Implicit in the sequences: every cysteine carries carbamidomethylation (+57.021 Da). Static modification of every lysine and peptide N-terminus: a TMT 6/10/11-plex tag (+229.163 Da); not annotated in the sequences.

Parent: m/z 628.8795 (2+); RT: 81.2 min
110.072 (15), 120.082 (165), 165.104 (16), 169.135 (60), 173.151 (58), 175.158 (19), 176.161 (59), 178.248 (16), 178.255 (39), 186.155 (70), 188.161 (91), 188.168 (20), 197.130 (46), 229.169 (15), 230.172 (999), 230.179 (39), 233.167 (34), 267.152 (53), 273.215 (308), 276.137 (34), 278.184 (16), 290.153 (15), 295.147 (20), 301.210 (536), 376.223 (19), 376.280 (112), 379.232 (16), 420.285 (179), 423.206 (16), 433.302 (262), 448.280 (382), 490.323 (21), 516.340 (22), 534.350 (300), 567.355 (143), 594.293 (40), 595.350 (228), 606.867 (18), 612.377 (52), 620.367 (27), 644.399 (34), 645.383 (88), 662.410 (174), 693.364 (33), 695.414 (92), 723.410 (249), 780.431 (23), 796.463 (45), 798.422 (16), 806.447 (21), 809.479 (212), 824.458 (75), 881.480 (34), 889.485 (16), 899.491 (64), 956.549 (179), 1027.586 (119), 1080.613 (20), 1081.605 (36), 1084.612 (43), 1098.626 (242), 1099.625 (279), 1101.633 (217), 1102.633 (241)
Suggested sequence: AFFQTGK
Probability: 99%
Other possibilities: none found
Precursor mass error: +9.1 ppm; Bonds covered: 6 of 6; Protein: Aldehyde dehydrogenase (Dhaf_2181, B8FSK4); Protein positions: 13-19; Order taken from the database: none
Peak labels: 376.280 = y1 | 433.302 = y2 | 534.350 = y3 | 662.410 = y4 | 809.479 = y5 | 956.549 = y6 | 301.210 = b1 | 448.280 = b2 | 595.350 = b3 | 723.410 = b4 | 824.458 = b5 | 881.480 = b6 | 516.340 = y3-H2O | 644.399 = y4-H2O | 645.383 = y4-NH3 | 806.447 = b5-H2O | 273.215 = a1 | 420.285 = a2 | 567.355 = a3 | 695.414 = a4 | 796.463 = a5 | 620.367 = p-NH3²⁺ | 267.152 = int(FF-CO) | 276.137 = int(FQ) | 295.147 = int(FF) | 423.206 = int(FFQ) | 120.082 = imm F | 230.172 = whole tag

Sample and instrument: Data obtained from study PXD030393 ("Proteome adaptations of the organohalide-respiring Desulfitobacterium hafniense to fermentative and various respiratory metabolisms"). Biological source: Desulfitobacterium hafniense DCB-2. Conditions of this sample: strain: DCB-2; material: cells; extract: OFF-Gel peptide fraction; fraction: 12. The protease used was trypsin. Mass spectrometer Orbitrap Fusion Lumos, fragmentation HCD.